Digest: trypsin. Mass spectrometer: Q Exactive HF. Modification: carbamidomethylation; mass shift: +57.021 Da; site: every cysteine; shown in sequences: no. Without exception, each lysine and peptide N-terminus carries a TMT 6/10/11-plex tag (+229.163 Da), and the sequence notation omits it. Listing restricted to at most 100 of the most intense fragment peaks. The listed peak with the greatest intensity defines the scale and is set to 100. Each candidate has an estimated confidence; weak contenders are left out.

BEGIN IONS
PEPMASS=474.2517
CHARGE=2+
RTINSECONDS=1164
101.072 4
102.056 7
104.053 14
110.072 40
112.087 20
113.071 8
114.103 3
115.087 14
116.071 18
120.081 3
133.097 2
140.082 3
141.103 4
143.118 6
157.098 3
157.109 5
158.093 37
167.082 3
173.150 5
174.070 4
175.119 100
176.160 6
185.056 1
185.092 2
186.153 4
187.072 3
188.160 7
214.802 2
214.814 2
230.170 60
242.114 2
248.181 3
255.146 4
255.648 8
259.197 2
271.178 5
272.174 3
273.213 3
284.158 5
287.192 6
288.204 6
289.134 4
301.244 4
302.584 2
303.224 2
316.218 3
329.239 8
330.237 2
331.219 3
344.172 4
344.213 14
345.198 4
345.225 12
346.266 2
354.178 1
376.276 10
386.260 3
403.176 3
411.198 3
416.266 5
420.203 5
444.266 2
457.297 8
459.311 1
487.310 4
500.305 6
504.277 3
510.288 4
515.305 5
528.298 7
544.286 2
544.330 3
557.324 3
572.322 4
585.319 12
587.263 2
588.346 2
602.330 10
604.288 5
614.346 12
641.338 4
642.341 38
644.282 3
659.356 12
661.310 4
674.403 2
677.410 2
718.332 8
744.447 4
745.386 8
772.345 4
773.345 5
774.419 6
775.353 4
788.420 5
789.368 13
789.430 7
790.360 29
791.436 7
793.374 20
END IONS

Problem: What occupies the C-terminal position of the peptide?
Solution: Arginine (R)

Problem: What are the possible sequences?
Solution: GGPSGGMR
P(correct): 0.99

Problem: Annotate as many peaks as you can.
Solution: 175.12: y1, 230.17: cleaved tag, 642.34: b6, 158.09: y1-17, 112.09: R-17 immonium, 104.05: M immonium, 344.21: b2, 614.35: a6, 585.32: b5, 528.30: b4, 287.19: b1, 500.31: a4, 420.20: y4, 157.11: y1-18, 604.29: y6, 510.29: b4-18, 661.31: y7, 289.13: y2-17, 316.22: a2, 557.32: a5, 644.28: y7-17, 403.18: y4-17, 242.11: internal GPS, 587.26: y6-17, 259.20: a1

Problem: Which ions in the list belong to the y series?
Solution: y1, y4, y6 and y7.

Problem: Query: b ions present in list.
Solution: b1, b2, b4, b5 and b6.